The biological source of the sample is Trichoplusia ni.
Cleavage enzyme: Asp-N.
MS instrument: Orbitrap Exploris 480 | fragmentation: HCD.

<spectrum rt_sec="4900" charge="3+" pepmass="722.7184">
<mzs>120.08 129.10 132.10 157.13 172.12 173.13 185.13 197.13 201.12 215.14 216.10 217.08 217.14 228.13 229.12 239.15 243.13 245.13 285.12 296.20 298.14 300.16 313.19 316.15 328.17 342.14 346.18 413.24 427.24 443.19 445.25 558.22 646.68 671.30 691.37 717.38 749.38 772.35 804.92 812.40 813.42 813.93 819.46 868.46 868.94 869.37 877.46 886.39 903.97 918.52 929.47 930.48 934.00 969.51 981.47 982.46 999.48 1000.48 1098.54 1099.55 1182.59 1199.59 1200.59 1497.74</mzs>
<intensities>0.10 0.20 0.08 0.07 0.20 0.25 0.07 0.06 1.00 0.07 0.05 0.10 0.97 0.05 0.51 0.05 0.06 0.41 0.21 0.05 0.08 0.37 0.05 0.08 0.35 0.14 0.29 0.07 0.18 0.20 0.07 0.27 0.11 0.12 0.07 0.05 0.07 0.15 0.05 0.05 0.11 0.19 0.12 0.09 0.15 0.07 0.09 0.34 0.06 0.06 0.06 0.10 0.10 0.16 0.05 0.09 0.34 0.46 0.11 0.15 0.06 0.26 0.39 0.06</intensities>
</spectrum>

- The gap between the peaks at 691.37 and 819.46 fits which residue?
  Here the gap is 128.09, a match for lysine (K) with its residue mass of 128.09.

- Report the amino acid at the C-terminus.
  L/I = leucine or isoleucine.

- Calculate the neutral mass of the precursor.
  Computed: 2165.133 Da. Method: (m/z − 1.00728) × 3.

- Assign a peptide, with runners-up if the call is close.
  DLALQKSFSEEVKKSQSEL [very strong, 99%]

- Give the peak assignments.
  [(120.08, "immonium F"), (132.10, "y1"), (201.12, "a2"), (229.12, "b2"), (243.13, "y2-H2O"), (300.16, "b3"), (313.19, "internal-ALQ"), (413.24, "b4"), (646.68, "y17+++"), (691.37, "y6"), (749.38, "y13++"), (813.42, "y14++"), (813.93, "y14++ isotope"), (819.46, "y7"), (868.94, "y15-NH3++"), (877.46, "y15++"), (918.52, "y8"), (934.00, "y16++"), (969.51, "y17++"), (1497.74, "y13")]